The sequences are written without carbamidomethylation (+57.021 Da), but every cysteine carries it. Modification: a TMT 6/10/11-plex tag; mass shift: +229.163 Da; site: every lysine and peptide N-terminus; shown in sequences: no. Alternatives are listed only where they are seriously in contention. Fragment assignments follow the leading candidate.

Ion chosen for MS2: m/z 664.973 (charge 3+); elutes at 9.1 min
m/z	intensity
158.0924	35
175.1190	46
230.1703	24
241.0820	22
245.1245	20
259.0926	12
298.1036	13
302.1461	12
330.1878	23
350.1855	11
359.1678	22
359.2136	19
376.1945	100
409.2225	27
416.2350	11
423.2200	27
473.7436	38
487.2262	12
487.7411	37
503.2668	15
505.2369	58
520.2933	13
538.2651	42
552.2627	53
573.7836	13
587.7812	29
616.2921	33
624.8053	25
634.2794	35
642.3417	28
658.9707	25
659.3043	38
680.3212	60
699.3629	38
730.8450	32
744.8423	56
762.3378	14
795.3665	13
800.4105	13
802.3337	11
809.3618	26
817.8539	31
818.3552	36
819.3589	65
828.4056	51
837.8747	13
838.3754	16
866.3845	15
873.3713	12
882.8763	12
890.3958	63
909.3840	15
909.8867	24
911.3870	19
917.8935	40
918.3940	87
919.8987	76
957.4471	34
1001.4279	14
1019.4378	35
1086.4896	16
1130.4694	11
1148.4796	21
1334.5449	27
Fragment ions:
y1 +R	175.1190
y4 +GGS	376.1945
y5 +E	505.2369
y6 +E	634.2794
y7 +Q	762.3378
y8 +G	819.3589
y9 +A	890.3958
y10 +E	1019.4378
y11 +E	1148.4796
y13 +GE	1334.5449
y16²⁺ +GSR	817.8539
b1 +E	359.2136
b2 +G	416.2350
b3 +S	503.2668
b4²⁺ +R	330.1878
b6²⁺ +GE	423.2200
b7²⁺ +E	487.7411
b8²⁺ +E	552.2627
b9²⁺ +A	587.7812
b10²⁺ +G	616.2921
b11²⁺ +Q	680.3212
b12²⁺ +E	744.8423
b13²⁺ +E	809.3618
b14²⁺ +G	837.8747
b15²⁺ +G	866.3845
y1-NH3	158.0924
y2-NH3	245.1245
y3-NH3	302.1461
y4-NH3	359.1678
y5-H2O	487.2262
y8-NH3	802.3337
y9-NH3	873.3713
y10-H2O	1001.4279
y11-H2O	1130.4694
b4-NH3	642.3417
b5-NH3	699.3629
b5-NH3²⁺	350.1855
b6-NH3	828.4056
b7-NH3	957.4471
b8-NH3	1086.4896
precursor-H2O³⁺	658.9707
precursor-NH3³⁺	659.3043
internal-EE-H2O	241.0820
internal-EE	259.0926
intact tag	230.1703
y16²⁺ 13C	818.3552
b14²⁺ 13C	838.3754
Best candidate: EGSRGEEEAGQEEGGSR
Reliability: 0.99
Calculated mass: 1991.8983 Da
Intensity explained: 74%
Backbone bonds with an ion: 15 of 16
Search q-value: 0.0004
Order not shown by the fragments: G5-E6

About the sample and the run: The sample under study is from Rattus norvegicus. The sample: material: whole brain. Peptides were generated by digestion with trypsin. Acquisition: HCD on Orbitrap Fusion.